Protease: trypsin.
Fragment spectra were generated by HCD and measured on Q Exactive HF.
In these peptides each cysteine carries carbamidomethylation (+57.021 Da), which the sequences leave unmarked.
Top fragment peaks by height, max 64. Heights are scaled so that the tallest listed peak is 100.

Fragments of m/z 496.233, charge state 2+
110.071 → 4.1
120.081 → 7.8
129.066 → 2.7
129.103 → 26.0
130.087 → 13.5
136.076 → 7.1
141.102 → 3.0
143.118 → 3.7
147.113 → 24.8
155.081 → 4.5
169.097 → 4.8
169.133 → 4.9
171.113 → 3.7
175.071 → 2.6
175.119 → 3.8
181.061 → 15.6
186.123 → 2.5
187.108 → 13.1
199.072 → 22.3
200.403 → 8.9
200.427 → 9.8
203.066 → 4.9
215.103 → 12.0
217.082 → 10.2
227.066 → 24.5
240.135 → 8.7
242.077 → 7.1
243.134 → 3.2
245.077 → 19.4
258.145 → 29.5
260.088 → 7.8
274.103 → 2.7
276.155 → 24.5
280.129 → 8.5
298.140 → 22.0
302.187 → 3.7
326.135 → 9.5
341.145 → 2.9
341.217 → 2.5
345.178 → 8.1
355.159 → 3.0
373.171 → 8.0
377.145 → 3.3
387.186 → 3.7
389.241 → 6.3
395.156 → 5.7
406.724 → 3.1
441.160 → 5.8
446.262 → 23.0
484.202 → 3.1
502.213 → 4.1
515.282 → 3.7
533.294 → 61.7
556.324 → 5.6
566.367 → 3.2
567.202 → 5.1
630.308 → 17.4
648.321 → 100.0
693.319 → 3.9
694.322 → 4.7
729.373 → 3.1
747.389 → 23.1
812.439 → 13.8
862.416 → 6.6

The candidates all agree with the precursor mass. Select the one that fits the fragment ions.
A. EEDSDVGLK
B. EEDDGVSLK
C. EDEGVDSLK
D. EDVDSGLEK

Option D, EDVDSGLEK. b and y ions matched: 2 for A, 2 for B, 4 for C and 9 for D.

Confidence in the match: 0.99
Matched peaks: {"129.10": "y1-H2O", "130.09": "y1-NH3", "143.12": "int GL-CO", "147.11": "y1", "171.11": "int GL", "175.07": "int DS-CO", "187.11": "int DV-CO", "203.07": "int DS", "215.10": "int DV", "217.08": "a2", "227.07": "b2-H2O", "242.08": "int DSG-H2O", "243.13": "int LE", "245.08": "b2", "258.15": "y2-H2O", "260.09": "int DSG", "276.16": "y2", "326.14": "b3-H2O", "373.17": "int DSGL", "387.19": "int SGLE", "389.24": "y3", "441.16": "b4-H2O", "446.26": "y4", "515.28": "y5-H2O", "533.29": "y5", "630.31": "y6-H2O", "648.32": "y6", "729.37": "y7-H2O", "747.39": "y7", "862.42": "y8"}